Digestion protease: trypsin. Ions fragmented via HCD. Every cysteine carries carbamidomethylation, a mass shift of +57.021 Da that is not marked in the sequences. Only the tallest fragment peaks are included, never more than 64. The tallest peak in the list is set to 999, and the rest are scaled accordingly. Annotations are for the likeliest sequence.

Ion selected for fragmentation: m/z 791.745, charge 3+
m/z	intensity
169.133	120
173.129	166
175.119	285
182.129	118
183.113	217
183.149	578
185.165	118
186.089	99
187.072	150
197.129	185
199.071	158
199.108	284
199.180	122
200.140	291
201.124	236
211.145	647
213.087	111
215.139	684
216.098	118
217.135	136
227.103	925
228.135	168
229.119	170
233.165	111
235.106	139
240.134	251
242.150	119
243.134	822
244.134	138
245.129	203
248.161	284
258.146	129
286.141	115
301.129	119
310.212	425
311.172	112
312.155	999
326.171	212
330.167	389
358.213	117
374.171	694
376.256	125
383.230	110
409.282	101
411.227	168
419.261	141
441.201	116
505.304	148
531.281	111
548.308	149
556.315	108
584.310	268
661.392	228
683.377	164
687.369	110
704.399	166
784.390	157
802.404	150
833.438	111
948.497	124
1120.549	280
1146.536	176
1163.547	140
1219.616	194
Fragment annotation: 248.161 -> y2 +TK; 419.261 -> y3 +K(carb); 548.308 -> y4 +E; 704.399 -> y6 +GV; 833.438 -> y7 +E; 1163.547 -> y11; 243.134 -> b2 +IE; 330.167 -> b3 +S; 802.404 -> b7; 531.281 -> y4-NH3; 687.369 -> y6-NH3; 1146.536 -> y11-NH3; 312.155 -> b3-H2O; 411.227 -> b4-H2O; 784.390 -> b7-H2O; 215.139 -> a2; 286.141 -> internal-EGV; 310.212 -> internal-PLV; 326.171 -> internal-VPE; 358.213 -> internal-FPL; 374.171 -> internal-PEF; 409.282 -> internal-PLVV; 584.310 -> internal-PEFPL; 683.377 -> internal-PEFPLV
Best match: IESVPEFPLVVGDSAEGVEK(carb)TK [0.35]; or another sequence or form [0.65]
Precursor neutral mass: 2372.213 Da